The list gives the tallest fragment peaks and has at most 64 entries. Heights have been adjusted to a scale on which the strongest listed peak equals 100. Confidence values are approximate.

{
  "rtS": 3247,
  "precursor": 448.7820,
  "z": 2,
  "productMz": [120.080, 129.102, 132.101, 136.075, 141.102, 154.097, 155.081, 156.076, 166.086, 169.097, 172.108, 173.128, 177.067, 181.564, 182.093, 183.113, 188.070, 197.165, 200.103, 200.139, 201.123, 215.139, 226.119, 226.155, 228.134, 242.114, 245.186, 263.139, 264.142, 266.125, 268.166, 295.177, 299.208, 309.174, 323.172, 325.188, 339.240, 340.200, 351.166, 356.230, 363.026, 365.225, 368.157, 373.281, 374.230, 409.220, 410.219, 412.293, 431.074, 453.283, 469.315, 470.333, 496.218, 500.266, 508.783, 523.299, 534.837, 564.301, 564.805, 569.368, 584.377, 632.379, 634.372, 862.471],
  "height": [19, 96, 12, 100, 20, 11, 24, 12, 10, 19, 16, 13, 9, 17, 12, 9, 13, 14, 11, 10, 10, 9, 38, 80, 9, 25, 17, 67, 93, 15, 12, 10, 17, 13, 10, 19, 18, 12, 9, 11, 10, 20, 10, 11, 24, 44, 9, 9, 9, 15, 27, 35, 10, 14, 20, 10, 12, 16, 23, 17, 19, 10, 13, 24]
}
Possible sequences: {"QAINPKLL": "99%"}
Chemical formula: C41H73N11O11
Mass error: +0.4 ppm
Intensity explained: 17%
Bond coverage: 6 of 7
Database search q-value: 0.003
From protein: Probable ATP-dependent RNA helicase DDX5 (DDX5, P17844)
Neutral mass: 895.549 Da
Ions assigned:
132.101  y1
172.108  a2
182.093  b2-H2O
200.103  b2
245.186  y2
295.177  b3-H2O
373.281  y3
374.230  b7-H2O^2
409.220  b4-H2O
470.333  y4
584.377  y5
634.372  b6-H2O

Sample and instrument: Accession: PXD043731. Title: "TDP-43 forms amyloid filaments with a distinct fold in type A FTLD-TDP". The sample was sourced from Homo sapiens. Proteins were digested with chymotrypsin. Fragmentation was carried out by HCD, with Orbitrap Eclipse as the instrument.